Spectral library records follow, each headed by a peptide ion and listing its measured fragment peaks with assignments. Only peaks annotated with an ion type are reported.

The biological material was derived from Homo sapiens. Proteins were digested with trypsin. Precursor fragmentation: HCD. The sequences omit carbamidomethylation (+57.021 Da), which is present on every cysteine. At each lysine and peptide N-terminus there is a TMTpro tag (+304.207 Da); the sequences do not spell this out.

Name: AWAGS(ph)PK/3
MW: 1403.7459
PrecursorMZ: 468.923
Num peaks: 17
159.091 47 W immonium
274.689 32 y2(2+)
305.213 37 tag ion
309.200 7 y3-H3PO4(2+)
337.711 53 y4-H3PO4(2+)
348.256 17 a1
376.250 76 b1
436.263 12 precursor-H3PO4(3+)
451.318 100 y1
534.334 18 a2
548.371 22 y2
562.329 57 b2
633.366 33 b3
674.413 37 y4-H3PO4
690.387 8 b4
745.449 5 y5-H3PO4
759.410 8 b5-H3PO4
Match probability: 99%

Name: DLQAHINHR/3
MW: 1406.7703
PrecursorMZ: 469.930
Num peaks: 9
158.092 39 y1-NH3
175.119 100 y1
420.240 38 b1
426.220 25 y3
533.324 27 b2
661.382 26 b3
676.367 15 y5
732.418 23 b4
747.398 20 y6
Match probability: 99%

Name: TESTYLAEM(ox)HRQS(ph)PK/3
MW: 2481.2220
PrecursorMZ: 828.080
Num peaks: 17
136.075 9 Y immonium
305.213 14 tag ion
406.261 7 b1
451.318 8 y1
535.303 9 b2
548.371 59 y2
622.335 7 b3
723.383 8 b4
795.420 40 precursor-H3PO4(3+)
795.754 100 precursor-H3PO4(3+) iso1
806.746 23 precursor-CH4SO(3+)
822.409 10 precursor-NH3(3+)
886.445 10 b5
918.945 21 b13-H3PO4(2+)
919.446 28 b13-H3PO4(2+) iso1
999.528 9 b6
1070.565 7 b7
Match probability: 99%